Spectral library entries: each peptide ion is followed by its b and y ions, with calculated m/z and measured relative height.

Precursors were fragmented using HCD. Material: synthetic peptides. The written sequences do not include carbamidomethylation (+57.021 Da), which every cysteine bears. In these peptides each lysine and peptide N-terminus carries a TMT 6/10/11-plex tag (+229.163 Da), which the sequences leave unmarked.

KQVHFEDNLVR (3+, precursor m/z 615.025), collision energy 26
175.119 44 y1
274.187 2 y2
294.218 9 b1^2
358.247 15 b2^2
407.781 45 b3^2
476.311 40 b4^2
501.314 52 y4
515.259 8 y8^2
549.845 14 b5^2
564.793 2 y9^2
587.428 3 b1
671.880 100 b7^2
715.487 3 b2
728.901 18 b8^2
745.384 10 y6
785.443 32 b9^2
834.977 42 b10^2
892.452 21 y7
1029.511 24 y8
1128.580 3 y9
1256.638 3 y10

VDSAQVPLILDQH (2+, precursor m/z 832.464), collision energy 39
156.077 73 y1
284.135 6 y2
329.239 11 b1
399.162 12 y3
444.266 29 b2
512.246 7 y4
531.298 14 b3
602.335 25 b4
625.330 3 y5
730.393 100 b5
829.462 68 b6
835.467 3 y7
926.514 5 b7
1039.599 13 b8
1152.683 3 b9
1380.794 1 b11

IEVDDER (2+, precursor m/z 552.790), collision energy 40
175.119 23 y1
304.162 100 y2
343.254 7 b1
419.188 12 y3
472.297 18 b2
571.365 7 b3
633.284 3 y5
686.392 22 b4
762.326 4 y6
801.419 63 b5
930.462 7 b6

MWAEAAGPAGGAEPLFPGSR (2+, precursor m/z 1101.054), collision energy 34
175.119 12 y1
262.151 4 y2
319.172 3 y3
361.211 85 b1
416.225 84 y4
547.290 57 b2
563.294 20 y5
618.327 52 b3
676.378 3 y6
747.370 88 b4
773.430 100 y7
818.407 75 b5
889.444 75 b6
902.473 10 y8
946.465 48 b7
973.510 4 y9
1030.532 9 y10
1043.518 2 b8
1087.553 19 y11
1114.555 12 b9
1158.590 5 y12
1171.577 6 b10
1228.598 5 b11
1255.643 36 y13
1299.635 10 b12
1312.664 66 y14
1383.702 38 y15
1428.678 29 b13
1454.739 31 y16
1525.731 1 b14
1583.781 11 y17
1638.815 4 b15
1654.818 12 y18
1785.883 5 b16
1840.898 8 y19

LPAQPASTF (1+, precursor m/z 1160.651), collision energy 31
267.134 2 y2
343.254 82 b1
354.166 2 y3
440.307 8 b2
511.344 37 b3
522.256 51 y5
639.403 100 b4
650.314 5 y6
736.456 3 b5
807.493 12 b6
818.404 22 y8
894.525 10 b7
995.572 5 b8

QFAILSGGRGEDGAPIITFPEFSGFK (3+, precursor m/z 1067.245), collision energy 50
120.081 49 F immonium
358.229 91 b1
376.276 29 y1
505.297 66 b2
523.344 10 y2
576.334 100 b3
580.366 16 y3
667.398 14 y4
673.375 2 b11^2
689.418 56 b4
730.888 11 b12^2
759.399 7 b13^2
794.918 5 b14^2
802.502 24 b5
814.466 9 y5
843.444 4 b15^2
889.534 9 b6
899.986 1 b16^2
943.509 4 y6
946.556 4 b7
1003.577 5 b8
1040.561 6 y7
1187.630 2 y8
1345.743 2 b11
1460.770 5 b12

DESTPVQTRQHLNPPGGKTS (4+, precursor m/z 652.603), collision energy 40
345.197 18 b1
388.229 76 y6^2
436.756 100 y7^2
474.240 14 b2
503.593 6 b11^3
541.288 3 b12^3
561.272 17 b3
579.302 18 b13^3
611.653 4 b14^3
621.377 12 y4
622.328 22 b9^2
649.364 2 y16^3
662.319 50 b4
678.398 49 y5
686.357 39 b10^2
754.886 81 b11^2
775.451 87 y6
811.428 18 b12^2
858.441 8 b6
868.450 45 b13^2
872.504 31 y7
875.482 3 y14^2
986.547 5 y8